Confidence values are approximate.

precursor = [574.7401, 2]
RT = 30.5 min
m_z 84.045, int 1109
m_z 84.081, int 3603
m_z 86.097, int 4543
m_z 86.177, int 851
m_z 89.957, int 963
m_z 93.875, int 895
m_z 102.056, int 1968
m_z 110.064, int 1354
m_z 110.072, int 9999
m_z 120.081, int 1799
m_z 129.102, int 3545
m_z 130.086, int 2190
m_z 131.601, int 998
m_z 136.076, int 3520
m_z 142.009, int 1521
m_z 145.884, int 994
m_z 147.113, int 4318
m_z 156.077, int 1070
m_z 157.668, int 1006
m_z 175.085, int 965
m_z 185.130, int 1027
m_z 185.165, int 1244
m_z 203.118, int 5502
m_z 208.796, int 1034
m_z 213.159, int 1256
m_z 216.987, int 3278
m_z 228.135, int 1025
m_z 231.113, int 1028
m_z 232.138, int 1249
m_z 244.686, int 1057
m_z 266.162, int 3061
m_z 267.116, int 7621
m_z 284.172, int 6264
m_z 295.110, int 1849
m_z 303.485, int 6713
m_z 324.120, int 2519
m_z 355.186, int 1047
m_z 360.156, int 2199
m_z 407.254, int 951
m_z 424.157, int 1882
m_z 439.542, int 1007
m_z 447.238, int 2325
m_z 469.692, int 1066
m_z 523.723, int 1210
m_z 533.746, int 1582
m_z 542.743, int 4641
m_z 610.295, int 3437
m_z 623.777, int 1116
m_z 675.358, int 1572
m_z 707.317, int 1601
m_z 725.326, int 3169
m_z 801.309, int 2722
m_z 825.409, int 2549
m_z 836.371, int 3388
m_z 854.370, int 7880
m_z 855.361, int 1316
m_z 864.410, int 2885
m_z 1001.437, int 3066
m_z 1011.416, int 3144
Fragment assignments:
ion	m/z
y1 +K	147.113
y2 +H	284.172
y3 +Y	447.238
y4 +Y	610.295
y5 +D	725.326
y6 +E	854.370
y7 +F	1001.437
b2 +M[+15.9949]F	295.110
b3 +E	424.157
y1-H2O	129.102
y1-NH3	130.086
y2-H2O	266.162
y5-H2O	707.317
b2-CH4SO	231.113
b3-CH4SO	360.156
b6-CH4SO	801.309
a2	267.116
precursor-CH4SO 2+	542.743
immonium E-H2O	84.045
immonium K-NH3	84.081
immonium E	102.056
immonium H	110.072
immonium F	120.081
immonium Y	136.076
Hits:
* M[+15.9949]FEDYYHK, 99%
Molecular formula: C53H69N11O16S | Theoretical neutral mass: 1147.4644 Da | Intensity explained: 57% | Bond coverage: 7 of 7 | Protein: Cullin-2 (Cul2, Q9V9R2) | Residues: 549-556

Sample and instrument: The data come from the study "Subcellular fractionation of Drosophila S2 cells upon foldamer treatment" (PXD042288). Species of origin: Drosophila melanogaster. The study examines how synthetic foldamers that mimic double-stranded DNA affect the chromatin-bound proteome, with a focus on interference with the origin recognition complex. Drosophila cells were grown with 10 µM foldamer or without foldamer for 48 h, then separated into subcellular fractions for proteomic comparison. Sample details: material: cultured cells; medium: Schneider's Drosophila medium; time: 48 h. Peptides were produced with trypsin as the protease. Acquisition details: instrument Q Exactive HF, fragmentation HCD.